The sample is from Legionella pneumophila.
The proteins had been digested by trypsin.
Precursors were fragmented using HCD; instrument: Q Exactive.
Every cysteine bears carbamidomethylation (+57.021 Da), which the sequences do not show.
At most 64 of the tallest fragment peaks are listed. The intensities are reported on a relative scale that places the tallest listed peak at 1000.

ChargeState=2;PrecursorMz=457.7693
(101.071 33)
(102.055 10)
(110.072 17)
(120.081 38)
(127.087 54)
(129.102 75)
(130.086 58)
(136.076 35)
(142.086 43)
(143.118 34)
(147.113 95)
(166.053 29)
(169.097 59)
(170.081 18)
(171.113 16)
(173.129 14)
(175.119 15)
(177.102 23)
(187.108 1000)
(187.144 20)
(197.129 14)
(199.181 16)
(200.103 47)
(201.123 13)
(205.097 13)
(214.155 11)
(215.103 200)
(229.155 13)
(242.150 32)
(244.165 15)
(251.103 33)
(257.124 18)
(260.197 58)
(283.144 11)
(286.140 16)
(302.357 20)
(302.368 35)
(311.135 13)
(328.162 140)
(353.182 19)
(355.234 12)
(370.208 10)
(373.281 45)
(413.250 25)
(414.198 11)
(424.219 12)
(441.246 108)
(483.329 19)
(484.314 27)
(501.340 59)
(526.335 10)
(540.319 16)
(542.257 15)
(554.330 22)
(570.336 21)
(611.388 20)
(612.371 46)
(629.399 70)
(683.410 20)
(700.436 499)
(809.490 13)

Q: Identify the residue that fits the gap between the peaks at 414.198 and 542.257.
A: Gap 128.059: glutamine (Q), residue mass 128.059.

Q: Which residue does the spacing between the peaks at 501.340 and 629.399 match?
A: With a residue mass of 128.059, glutamine (Q) matches the gap of 128.059.

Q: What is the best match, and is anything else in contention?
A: DVAQQIIK [almost certain]

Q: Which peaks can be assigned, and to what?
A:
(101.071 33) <imm. Q>
(102.055 10) <?>
(110.072 17) <?>
(120.081 38) <?>
(127.087 54) <?>
(129.102 75) <y1-H2O>
(130.086 58) <y1-NH3>
(136.076 35) <?>
(142.086 43) <?>
(143.118 34) <int VA-CO>
(147.113 95) <y1>
(166.053 29) <?>
(169.097 59) <?>
(170.081 18) <?>
(171.113 16) <int VA>
(173.129 14) <?>
(175.119 15) <?>
(177.102 23) <?>
(187.108 1000) <a2>
(187.144 20) <?>
(197.129 14) <?>
(199.181 16) <?>
(200.103 47) <int AQ>
(201.123 13) <?>
(205.097 13) <?>
(214.155 11) <int QI-CO>
(215.103 200) <b2>
(229.155 13) <?>
(242.150 32) <int QI>
(244.165 15) <?>
(251.103 33) <?>
(257.124 18) <int QQ>
(260.197 58) <y2>
(283.144 11) <?>
(286.140 16) <b3>
(302.357 20) <?>
(302.368 35) <?>
(311.135 13) <?>
(328.162 140) <int AQQ>
(353.182 19) <?>
(355.234 12) <int QII>
(370.208 10) <int QQI>
(373.281 45) <y3>
(413.250 25) <?>
(414.198 11) <b4>
(424.219 12) <?>
(441.246 108) <int AQQI>
(483.329 19) <y4-H2O>
(484.314 27) <y4-NH3>
(501.340 59) <y4>
(526.335 10) <?>
(540.319 16) <?>
(542.257 15) <b5>
(554.330 22) <?>
(570.336 21) <?>
(611.388 20) <?>
(612.371 46) <y5-NH3>
(629.399 70) <y5>
(683.410 20) <y6-NH3>
(700.436 499) <y6>
(809.490 13) <?>

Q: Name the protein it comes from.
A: PDZ domain-containing protein (C3928_06665, A0A2S6EZ41), residues 260 to 267 (shared; other genes: 5).